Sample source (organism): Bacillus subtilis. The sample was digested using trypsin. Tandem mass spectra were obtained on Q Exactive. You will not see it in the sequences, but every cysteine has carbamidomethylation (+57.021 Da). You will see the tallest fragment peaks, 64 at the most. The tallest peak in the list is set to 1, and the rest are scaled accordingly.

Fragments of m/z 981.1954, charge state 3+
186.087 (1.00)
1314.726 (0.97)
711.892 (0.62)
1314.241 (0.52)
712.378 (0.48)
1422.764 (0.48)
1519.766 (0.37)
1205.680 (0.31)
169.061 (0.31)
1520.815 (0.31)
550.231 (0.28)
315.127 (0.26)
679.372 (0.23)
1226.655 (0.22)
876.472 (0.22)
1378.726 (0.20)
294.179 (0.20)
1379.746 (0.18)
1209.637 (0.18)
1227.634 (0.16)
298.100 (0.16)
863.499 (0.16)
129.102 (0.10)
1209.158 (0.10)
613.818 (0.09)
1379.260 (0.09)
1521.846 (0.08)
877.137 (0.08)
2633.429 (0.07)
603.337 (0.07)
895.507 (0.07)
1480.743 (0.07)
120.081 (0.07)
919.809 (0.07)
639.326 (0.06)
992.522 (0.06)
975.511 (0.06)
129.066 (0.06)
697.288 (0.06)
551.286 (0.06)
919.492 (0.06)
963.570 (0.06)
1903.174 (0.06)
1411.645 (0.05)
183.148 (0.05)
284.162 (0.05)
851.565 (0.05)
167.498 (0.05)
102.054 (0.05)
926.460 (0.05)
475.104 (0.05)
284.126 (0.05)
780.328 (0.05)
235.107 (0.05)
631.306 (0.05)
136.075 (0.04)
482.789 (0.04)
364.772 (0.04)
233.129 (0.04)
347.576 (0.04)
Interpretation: GQEPITVRPGELLEPVSFEAIKQEFK
Probability: 90%
Modifications: none | Calculated monoisotopic mass: 2940.5597 Da | Explained intensity: 53% | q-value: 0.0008 | Source protein: Pyruvate carboxylase (pyc, Q9KWU4) | Residues: 938-963 | Precursor neutral mass: 2940.564 Da | Order not shown by the fragments: G1-Q2, P4-I5, T6-E14, P15-V16, S17-F18, A20-I21, Q23-E24, F25-K26
Peaks accounted for: 294.179 is y2+ +FK, 551.286 is y4+ +QE, 679.372 is y5+ +K, 863.499 is y7+ +AI, 992.522 is y8+ +E, 1226.655 is y10+ +SF, 613.818 is y10++, 1422.764 is y12+ +PV, 711.892 is y12++, 1209.158 is y21++, 1314.241 is y23++ +PI, 1378.726 is y24++ +E, 919.492 is y24+++, 186.087 is b2+ +GQ, 315.127 is b3+ +E, 975.511 is b18++, 129.102 is y1-H2O+, 1209.637 is y10-NH3+, 169.061 is b2-NH3+, 298.100 is b3-NH3+, 235.107 is int SF, 284.126 is int PGE, 284.162 is int PVS, 631.306 is int PVSFEA, 102.054 is immonium E, 120.081 is immonium F